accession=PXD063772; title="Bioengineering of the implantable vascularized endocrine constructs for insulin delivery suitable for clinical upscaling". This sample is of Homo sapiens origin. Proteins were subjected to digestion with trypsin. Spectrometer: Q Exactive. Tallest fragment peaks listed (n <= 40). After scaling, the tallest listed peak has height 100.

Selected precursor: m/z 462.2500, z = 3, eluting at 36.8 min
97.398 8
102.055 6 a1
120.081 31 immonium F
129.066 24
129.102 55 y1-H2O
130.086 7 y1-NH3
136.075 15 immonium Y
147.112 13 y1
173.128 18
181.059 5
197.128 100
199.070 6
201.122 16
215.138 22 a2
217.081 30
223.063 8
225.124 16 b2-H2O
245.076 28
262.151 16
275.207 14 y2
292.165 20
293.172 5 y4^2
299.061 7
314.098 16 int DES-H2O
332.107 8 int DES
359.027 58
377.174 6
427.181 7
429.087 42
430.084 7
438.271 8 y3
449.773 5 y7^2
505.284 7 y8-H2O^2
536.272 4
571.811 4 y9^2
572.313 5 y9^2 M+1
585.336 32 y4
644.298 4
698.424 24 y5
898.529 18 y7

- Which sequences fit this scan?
  EIDESLIFYKK (almost certain)

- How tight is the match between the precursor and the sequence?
  By calculation the m/z is 462.2501, which means an error of -0.3 ppm.

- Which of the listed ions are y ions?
  y1, y2, y3, y4, y5, y7 and y9.